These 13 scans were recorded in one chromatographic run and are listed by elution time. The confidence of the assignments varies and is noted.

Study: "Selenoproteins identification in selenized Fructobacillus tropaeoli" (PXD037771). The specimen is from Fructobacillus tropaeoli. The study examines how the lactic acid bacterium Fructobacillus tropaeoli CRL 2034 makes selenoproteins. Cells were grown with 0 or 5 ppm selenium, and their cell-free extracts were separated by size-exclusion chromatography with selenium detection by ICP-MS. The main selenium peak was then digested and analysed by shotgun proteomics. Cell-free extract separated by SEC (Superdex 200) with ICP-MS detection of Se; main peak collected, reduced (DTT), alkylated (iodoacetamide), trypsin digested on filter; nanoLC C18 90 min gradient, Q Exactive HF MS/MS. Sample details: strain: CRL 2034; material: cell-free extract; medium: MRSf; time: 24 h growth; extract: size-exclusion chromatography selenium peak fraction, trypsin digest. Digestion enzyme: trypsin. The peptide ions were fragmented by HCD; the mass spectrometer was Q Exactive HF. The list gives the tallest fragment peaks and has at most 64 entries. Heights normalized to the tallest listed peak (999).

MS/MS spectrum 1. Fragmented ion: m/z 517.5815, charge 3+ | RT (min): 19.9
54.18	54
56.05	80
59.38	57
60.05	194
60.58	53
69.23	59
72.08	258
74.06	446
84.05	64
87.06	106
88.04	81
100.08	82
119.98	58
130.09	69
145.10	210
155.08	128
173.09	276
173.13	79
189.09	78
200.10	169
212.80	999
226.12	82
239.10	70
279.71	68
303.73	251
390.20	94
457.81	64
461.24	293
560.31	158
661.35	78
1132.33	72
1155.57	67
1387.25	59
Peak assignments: 74.06 y_1++ +K, 390.20 y_3 +NE, 461.24 y_4 +A, 560.31 y_5 +V, 661.35 y_6 +T, 173.09 b_2 +AT, 130.09 y_1-NH3, 155.08 b_2-H2O, 226.12 b_3-H2O, 145.10 a_2, 200.10 int. AQ, 60.05 Imm-S, 72.08 Imm-V, 84.05 Imm-E-H2O, 87.06 Imm-N, 88.04 Imm-D
Putative peptide: ATAQTNSDTTVANEK, probability 90%
Calculated monoisotopic mass: 1549.7220 Da
Precursor error: +0.4 ppm
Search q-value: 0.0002

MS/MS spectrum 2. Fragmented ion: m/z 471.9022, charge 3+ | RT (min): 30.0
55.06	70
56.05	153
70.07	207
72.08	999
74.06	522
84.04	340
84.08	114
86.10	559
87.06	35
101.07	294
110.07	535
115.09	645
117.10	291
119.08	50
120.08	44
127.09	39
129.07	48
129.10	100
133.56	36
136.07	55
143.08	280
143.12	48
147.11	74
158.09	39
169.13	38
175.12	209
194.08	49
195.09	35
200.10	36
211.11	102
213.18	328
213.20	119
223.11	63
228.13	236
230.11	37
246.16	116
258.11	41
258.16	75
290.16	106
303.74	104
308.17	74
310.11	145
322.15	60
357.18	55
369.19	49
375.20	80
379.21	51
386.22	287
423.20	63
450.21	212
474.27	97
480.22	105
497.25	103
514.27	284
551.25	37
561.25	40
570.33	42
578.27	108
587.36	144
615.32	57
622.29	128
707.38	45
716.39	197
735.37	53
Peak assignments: 175.12 y_1 +R, 322.15 y_2 +M(ox), 450.21 y_3 +Q, 578.27 y_4 +Q, 551.25 y_9++, 143.08 b_2 +AA, 200.10 b_3 +G, 622.29 b_7, 735.37 b_8 +L, 158.09 y_1-NH3, 258.16 y_2-CH4SO, 386.22 y_3-CH4SO, 514.27 y_4-CH4SO, 561.25 y_4-NH3, 615.32 y_5-CH4SO, 115.09 a_2, 707.38 a_8, 308.17 int. GLH, 310.11 int. HGD, 379.21 int. AGLH, 423.20 int. LHGD, 74.06 Imm-T, 84.04 Imm-Q-NH3, 86.10 Imm-L/I, 101.07 Imm-Q, 110.07 Imm-H
Putative peptide: AAGLHGDLTQQM(ox)R, probability 99%
Calculated monoisotopic mass: 1412.6830 Da
Precursor error: +1.2 ppm
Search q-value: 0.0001

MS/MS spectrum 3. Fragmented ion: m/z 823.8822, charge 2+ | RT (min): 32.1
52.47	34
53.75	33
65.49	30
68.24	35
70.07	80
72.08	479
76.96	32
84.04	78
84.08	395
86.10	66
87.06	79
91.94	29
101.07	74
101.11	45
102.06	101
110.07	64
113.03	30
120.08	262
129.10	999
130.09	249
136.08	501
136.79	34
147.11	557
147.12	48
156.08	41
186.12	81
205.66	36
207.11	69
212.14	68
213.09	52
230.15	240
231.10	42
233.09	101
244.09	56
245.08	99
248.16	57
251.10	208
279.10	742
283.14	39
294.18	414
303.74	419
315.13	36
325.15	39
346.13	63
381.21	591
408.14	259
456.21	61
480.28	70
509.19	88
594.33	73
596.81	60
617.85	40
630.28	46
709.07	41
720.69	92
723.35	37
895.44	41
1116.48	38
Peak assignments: 147.11 y_1 +K, 294.18 y_2 +F, 381.21 y_3 +S, 480.28 y_4 +V, 594.33 y_5 +N, 279.10 b_2 +YD, 408.14 b_3 +E, 509.19 b_4 +T, 129.10 y_1-H2O, 130.09 y_1-NH3, 251.10 a_2, 212.14 int. TK-H2O, 213.09 int. ET-H2O, 230.15 int. TK, 231.10 int. ET, 245.08 int. DE, 315.13 int. AEN, 346.13 int. DET, 72.08 Imm-V, 84.04 Imm-E-H2O, 84.08 Imm-K-NH3, 87.06 Imm-N, 101.11 Imm-K, 102.06 Imm-E, 120.08 Imm-F, 136.08 Imm-Y
Putative peptide: YDETKDTAENVSFK, probability 99%
Calculated monoisotopic mass: 1645.7471 Da
Precursor error: +1.6 ppm
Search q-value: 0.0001

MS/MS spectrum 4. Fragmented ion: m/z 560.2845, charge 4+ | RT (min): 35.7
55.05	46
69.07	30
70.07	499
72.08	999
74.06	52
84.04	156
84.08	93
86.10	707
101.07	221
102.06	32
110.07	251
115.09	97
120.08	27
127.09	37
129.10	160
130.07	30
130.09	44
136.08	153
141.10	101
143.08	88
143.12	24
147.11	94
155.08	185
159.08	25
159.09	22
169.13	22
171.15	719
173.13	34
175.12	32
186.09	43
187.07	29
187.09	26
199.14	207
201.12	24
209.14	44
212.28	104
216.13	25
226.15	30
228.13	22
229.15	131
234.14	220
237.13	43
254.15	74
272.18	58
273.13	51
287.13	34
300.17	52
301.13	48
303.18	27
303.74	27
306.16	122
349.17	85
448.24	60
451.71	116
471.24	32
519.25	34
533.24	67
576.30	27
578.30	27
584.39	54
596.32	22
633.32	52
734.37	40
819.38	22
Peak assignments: 147.11 y_1 +K, 74.06 y_1++, 234.14 y_2 +S, 349.17 y_3 +D, 448.24 y_4 +V, 576.30 y_5 +Q, 633.32 y_6 +G, 734.37 y_7 +T, 199.14 b_2 +VV, 129.10 y_1-H2O, 130.09 y_1-NH3, 216.13 y_2-H2O, 171.15 a_2, 127.09 int. PG-CO, 155.08 int. PG, 159.08 int. SA, 186.09 int. GQ, 228.13 int. QV, 254.15 int. VPG, 287.13 int. QTG, 70.07 Imm-P, 72.08 Imm-V, 84.04 Imm-Q-NH3, 84.08 Imm-K-NH3, 86.10 Imm-L/I, 101.07 Imm-Q, 110.07 Imm-H, 136.08 Imm-Y
Putative peptide: VVPGVSAHTHDYIQTGQVDSK, probability 90%
Calculated monoisotopic mass: 2237.1077 Da
Precursor error: +0.6 ppm
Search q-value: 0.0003

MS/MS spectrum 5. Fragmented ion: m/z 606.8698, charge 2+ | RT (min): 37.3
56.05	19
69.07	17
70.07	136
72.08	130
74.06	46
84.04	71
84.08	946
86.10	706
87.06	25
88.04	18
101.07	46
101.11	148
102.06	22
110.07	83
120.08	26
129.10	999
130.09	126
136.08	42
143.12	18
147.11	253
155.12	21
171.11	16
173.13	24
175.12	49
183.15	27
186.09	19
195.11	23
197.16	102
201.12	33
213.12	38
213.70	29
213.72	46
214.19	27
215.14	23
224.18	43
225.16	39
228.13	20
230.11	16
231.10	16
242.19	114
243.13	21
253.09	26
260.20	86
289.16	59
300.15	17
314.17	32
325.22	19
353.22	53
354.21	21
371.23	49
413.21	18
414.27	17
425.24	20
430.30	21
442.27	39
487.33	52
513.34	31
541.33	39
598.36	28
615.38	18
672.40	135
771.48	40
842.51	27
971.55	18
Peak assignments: 147.11 y_1 +K, 260.20 y_2 +I, 430.30 y_4 +GL, 487.33 y_5 +G, 615.38 y_6 +Q, 672.40 y_7 +G, 771.48 y_8 +V, 842.51 y_9 +A, 971.55 y_10 +E, 242.19 b_2 +KL, 371.23 b_3 +E, 442.27 b_4 +A, 541.33 b_5 +V, 598.36 b_6 +G, 129.10 y_1-H2O, 130.09 y_1-NH3, 224.18 b_2-H2O, 225.16 b_2-NH3, 353.22 b_3-H2O, 354.21 b_3-NH3, 425.24 b_4-NH3, 101.11 a_1, 214.19 a_2, 414.27 a_4, 513.34 a_5, 143.12 int. AV-CO, 171.11 int. AV, 186.09 int. GQ, 215.14 int. LE-CO, 228.13 int. AVG, 243.13 int. LE, 300.15 int. EAV, 314.17 int. LEA, 72.08 Imm-V, 84.04 Imm-E-H2O, 84.08 Imm-K-NH3, 86.10 Imm-L/I, 101.07 Imm-Q, 102.06 Imm-E
Putative peptide: KLEAVGQGGLIK, probability 99%
Calculated monoisotopic mass: 1211.7238 Da
Precursor error: +1.1 ppm
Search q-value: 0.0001

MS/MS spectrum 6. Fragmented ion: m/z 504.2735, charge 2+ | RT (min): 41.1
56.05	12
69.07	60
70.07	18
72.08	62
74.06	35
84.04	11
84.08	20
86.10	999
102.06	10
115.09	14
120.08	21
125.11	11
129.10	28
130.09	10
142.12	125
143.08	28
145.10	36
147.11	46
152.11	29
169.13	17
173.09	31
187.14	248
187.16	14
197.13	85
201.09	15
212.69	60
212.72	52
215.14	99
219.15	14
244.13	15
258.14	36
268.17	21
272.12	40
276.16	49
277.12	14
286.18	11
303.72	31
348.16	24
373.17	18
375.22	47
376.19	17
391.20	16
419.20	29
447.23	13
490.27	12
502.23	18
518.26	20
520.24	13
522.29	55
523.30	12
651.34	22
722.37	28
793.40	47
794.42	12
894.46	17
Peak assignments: 147.11 y_1 +K, 276.16 y_2 +E, 375.22 y_3 +V, 522.29 y_4 +F, 651.34 y_5 +E, 722.37 y_6 +A, 793.40 y_7 +A, 894.46 y_8 +T, 215.14 b_2 +IT, 286.18 b_3 +A, 129.10 y_1-H2O, 130.09 y_1-NH3, 258.14 y_2-H2O, 197.13 b_2-H2O, 268.17 b_3-H2O, 187.14 a_2, 115.09 int. AA-CO, 143.08 int. AA, 145.10 int. TA-CO, 173.09 int. TA, 201.09 int. AE, 244.13 int. TAA, 272.12 int. AAE, 277.12 int. EF, 348.16 int. AEF, 373.17 int. TAAE, 376.19 int. EFV, 447.23 int. AEFV, 72.08 Imm-V, 74.06 Imm-T, 84.04 Imm-E-H2O, 84.08 Imm-K-NH3, 86.10 Imm-L/I, 102.06 Imm-E, 120.08 Imm-F
Putative peptide: ITAAEFVEK, probability 99%
Calculated monoisotopic mass: 1006.5335 Da
Precursor error: -1.1 ppm
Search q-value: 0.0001

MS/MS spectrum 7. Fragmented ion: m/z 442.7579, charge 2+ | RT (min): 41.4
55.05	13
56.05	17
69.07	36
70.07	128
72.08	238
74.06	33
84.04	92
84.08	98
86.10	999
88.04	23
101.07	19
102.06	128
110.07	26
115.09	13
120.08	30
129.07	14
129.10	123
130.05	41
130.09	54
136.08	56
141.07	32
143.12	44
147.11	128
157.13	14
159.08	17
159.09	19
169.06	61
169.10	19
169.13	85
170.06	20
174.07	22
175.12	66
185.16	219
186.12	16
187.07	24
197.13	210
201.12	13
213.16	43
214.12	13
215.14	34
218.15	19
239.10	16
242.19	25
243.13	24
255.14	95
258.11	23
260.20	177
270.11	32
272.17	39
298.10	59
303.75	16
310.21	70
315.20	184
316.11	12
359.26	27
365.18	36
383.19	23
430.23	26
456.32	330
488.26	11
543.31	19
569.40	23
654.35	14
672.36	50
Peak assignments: 147.11 y_1 +K, 260.20 y_2 +L, 359.26 y_3 +V, 456.32 y_4 +P, 569.40 y_5 +I, 187.07 b_2 +EG, 316.11 b_3 +E, 129.10 y_1-H2O, 130.09 y_1-NH3, 242.19 y_2-H2O, 169.06 b_2-H2O, 298.10 b_3-H2O, 102.06 a_1, 159.08 a_2, 169.13 int. PV-CO, 185.16 int. VL-CO, 197.13 int. PV, 213.16 int. VL, 215.14 int. EI-CO, 243.13 int. EI, 310.21 int. IPV, 70.07 Imm-P, 72.08 Imm-V, 84.04 Imm-E-H2O, 84.08 Imm-K-NH3, 86.10 Imm-L/I
Putative peptide: EGEIPVLK, probability 99%
Calculated monoisotopic mass: 883.5015 Da
Precursor error: -0.3 ppm
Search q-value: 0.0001

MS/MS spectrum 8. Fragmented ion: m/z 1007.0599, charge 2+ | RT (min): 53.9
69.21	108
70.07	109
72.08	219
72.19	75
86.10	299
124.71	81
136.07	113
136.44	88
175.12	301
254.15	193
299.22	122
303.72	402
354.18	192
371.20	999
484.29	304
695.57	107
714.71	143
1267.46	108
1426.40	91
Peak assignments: 175.12 y_1 +R, 371.20 b_3 +RVD, 484.29 b_4 +I, 354.18 b_3-NH3, 254.15 int. VPG, 70.07 Imm-P, 72.08 Imm-V, 86.10 Imm-L/I, 136.07 Imm-Y
Putative peptide: RVDIPSYEVVPGQVISVR, probability 60% or none of these, probability 40%

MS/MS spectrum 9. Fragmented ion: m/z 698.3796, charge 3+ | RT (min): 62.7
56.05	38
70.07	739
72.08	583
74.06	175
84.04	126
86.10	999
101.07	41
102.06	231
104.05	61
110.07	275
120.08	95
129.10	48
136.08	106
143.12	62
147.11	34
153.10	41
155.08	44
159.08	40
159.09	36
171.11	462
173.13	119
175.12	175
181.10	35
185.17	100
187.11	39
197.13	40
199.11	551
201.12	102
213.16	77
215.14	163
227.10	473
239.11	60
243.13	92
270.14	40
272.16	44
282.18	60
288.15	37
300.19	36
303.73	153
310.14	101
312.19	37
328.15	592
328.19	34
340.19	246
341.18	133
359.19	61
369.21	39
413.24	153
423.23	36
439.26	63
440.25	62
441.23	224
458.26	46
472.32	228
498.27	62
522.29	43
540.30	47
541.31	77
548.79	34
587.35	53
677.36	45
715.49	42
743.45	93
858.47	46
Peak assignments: 175.12 y_1 +R, 472.32 y_4 +ALL, 587.35 y_5 +D, 743.45 y_7 +GV, 858.47 y_8 +D, 498.27 y_9++ +H, 548.79 y_10++ +T, 677.36 y_13++ +SAV, 199.11 b_2 +TP, 328.15 b_3 +E, 441.23 b_4 +I, 540.30 b_5 +V, 181.10 b_2-H2O, 310.14 b_3-H2O, 423.23 b_4-H2O, 522.29 b_5-H2O, 74.06 a_1, 171.11 a_2, 413.24 a_4, 159.08 int. SA, 173.13 int. SI-CO, 185.17 int. IV-CO, 187.11 int. VS, 201.12 int. SI, 213.16 int. IV, 215.14 int. EI-CO, 227.10 int. PE, 239.11 int. TH, 243.13 int. EI, 270.14 int. SIS-H2O, 272.16 int. ISA, 282.18 int. IVS-H2O, 288.15 int. SIS, 300.19 int. IVS, 340.19 int. PEI, 359.19 int. SISA, 439.26 int. PEIV, 70.07 Imm-P, 72.08 Imm-V, 84.04 Imm-E-H2O, 86.10 Imm-L/I, 102.06 Imm-E, 110.07 Imm-H
Putative peptide: TPEIVSISAVTHDGVDALLR, probability 99%
Calculated monoisotopic mass: 2092.1164 Da
Precursor error: +0.3 ppm
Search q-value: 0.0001

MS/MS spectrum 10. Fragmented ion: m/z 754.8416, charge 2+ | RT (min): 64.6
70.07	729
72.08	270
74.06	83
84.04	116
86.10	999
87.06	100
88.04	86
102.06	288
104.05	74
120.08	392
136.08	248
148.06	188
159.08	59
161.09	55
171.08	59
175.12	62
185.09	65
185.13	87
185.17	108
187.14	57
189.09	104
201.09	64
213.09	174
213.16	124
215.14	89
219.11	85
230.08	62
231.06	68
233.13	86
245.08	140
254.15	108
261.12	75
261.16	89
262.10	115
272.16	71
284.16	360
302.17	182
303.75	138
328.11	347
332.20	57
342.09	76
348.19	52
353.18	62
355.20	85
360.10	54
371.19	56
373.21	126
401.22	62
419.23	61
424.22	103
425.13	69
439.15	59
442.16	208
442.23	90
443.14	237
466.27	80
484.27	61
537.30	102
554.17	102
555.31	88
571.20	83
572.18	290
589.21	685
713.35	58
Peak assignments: 148.06 y_1 +E, 262.10 y_2 +N, 589.21 y_5 +PDD, 189.09 b_2 +ST, 302.17 b_3 +L, 373.21 b_4 +A, 245.08 y_2-NH3, 360.10 y_3-NH3, 571.20 y_5-H2O, 572.18 y_5-NH3, 171.08 b_2-H2O, 284.16 b_3-H2O, 355.20 b_4-H2O, 442.23 b_5-H2O, 555.31 b_6-H2O, 161.09 a_2, 159.08 int. AS, 185.09 int. PD-CO, 185.13 int. LA, 187.14 int. TL-CO, 201.09 int. AE, 213.09 int. PD, 215.14 int. TL, 219.11 int. FA, 230.08 int. DN, 231.06 int. DD, 254.15 int. LAS-H2O, 261.16 int. LF, 272.16 int. LAS, 328.11 int. PDD, 332.20 int. LFA, 348.19 int. SLF, 419.23 int. ASLF, 442.16 int. PDDN, 70.07 Imm-P, 74.06 Imm-T, 84.04 Imm-E-H2O, 86.10 Imm-L/I, 87.06 Imm-N, 88.04 Imm-D, 102.06 Imm-E, 120.08 Imm-F
Putative peptide: STLASLFAEPDDNE, probability 90%
Calculated monoisotopic mass: 1507.6678 Da
Precursor error: +0.5 ppm
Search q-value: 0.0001

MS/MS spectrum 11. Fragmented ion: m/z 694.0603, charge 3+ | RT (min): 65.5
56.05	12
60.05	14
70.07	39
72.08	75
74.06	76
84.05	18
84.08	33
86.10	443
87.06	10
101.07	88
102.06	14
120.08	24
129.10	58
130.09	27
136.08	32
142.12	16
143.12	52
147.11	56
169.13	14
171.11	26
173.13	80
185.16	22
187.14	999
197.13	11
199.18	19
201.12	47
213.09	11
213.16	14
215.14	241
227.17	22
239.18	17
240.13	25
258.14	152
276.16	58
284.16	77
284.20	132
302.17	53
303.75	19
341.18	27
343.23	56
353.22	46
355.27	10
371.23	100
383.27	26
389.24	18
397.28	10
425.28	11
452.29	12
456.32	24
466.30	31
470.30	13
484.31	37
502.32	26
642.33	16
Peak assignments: 147.11 y_1 +K, 74.06 y_1++, 276.16 y_2 +E, 389.24 y_3 +I, 502.32 y_4 +L, 642.33 y_10++, 215.14 b_2 +TL, 302.17 b_3 +S, 129.10 y_1-H2O, 130.09 y_1-NH3, 258.14 y_2-H2O, 371.23 y_3-H2O, 484.31 y_4-H2O, 197.13 b_2-H2O, 284.16 b_3-H2O, 187.14 a_2, 143.12 int. LG-CO, 171.11 int. LG, 173.13 int. LS-CO, 185.16 int. IV-CO, 199.18 int. LI-CO, 201.12 int. LS, 213.09 int. PD, 213.16 int. IV, 227.17 int. LI, 284.20 int. LGL, 341.18 int. PDK, 383.27 int. GLIV, 397.28 int. LGLI, 60.05 Imm-S, 70.07 Imm-P, 72.08 Imm-V, 84.05 Imm-E-H2O, 84.08 Imm-K-NH3, 86.10 Imm-L/I, 102.06 Imm-E, 136.08 Imm-Y
Putative peptide: TLSLGLIVPDKYYDLIEK, probability 90%
Calculated monoisotopic mass: 2079.1504 Da
Precursor error: +4.2 ppm
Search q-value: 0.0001

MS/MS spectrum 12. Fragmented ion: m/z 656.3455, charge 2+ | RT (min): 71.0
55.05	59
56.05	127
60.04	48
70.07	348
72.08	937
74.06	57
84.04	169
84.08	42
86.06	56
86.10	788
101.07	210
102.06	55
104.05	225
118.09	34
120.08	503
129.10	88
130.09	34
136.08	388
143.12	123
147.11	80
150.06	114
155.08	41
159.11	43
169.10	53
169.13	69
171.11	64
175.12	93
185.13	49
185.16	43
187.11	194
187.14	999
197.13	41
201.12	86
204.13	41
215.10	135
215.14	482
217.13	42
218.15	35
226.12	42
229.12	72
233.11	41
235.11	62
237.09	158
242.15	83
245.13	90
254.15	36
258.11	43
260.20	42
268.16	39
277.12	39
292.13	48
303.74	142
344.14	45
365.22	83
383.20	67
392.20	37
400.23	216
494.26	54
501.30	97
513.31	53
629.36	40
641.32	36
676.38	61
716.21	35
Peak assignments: 147.11 y_1 +K, 218.15 y_2 +A, 365.22 y_3 +F, 494.26 y_4 +E, 641.32 y_5 +F, 215.14 b_2 +TL, 129.10 y_1-H2O, 130.09 y_1-NH3, 201.12 y_2-NH3, 197.13 b_2-H2O, 74.06 a_1, 187.14 a_2, 229.12 int. VE, 277.12 int. FE, 344.14 int. VED, 72.08 Imm-V, 84.04 Imm-E-H2O, 84.08 Imm-K-NH3, 86.10 Imm-L/I, 102.06 Imm-E, 120.08 Imm-F
Putative peptide: TLVEDLFEFAK, probability 99%
Calculated monoisotopic mass: 1310.6758 Da
Precursor error: +0.5 ppm
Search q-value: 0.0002

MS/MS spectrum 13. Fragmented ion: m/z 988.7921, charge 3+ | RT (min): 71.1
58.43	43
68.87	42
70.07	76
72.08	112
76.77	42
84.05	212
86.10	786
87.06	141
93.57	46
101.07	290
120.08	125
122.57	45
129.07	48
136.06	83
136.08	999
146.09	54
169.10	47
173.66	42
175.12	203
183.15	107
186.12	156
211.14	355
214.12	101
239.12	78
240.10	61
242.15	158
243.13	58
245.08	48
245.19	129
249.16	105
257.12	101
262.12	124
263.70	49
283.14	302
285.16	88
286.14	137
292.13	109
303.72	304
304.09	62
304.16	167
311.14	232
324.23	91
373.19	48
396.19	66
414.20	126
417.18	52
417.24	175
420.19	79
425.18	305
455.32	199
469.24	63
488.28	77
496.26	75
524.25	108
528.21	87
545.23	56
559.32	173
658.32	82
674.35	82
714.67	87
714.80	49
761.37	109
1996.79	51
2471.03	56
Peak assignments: 175.12 y_1 +R, 304.16 y_2 +E, 417.24 y_3 +L, 488.28 y_4 +A, 559.32 y_5 +A, 674.35 y_6 +D, 761.37 y_7 +S, 286.14 b_3 +GDL, 414.20 b_4 +Q, 545.23 b_5 +M, 658.32 b_6 +L, 396.19 b_4-H2O, 528.21 b_5-NH3, 242.15 int. LGA, 373.19 int. LQM, 420.19 int. YQQ, 84.05 Imm-E-H2O, 86.10 Imm-L/I, 101.07 Imm-Q, 120.08 Imm-F, 136.08 Imm-Y
Putative peptide: GDLQMLGATTFDEYQQYIESDAALER, probability 90%
Calculated monoisotopic mass: 2963.3495 Da
Precursor error: +1.7 ppm
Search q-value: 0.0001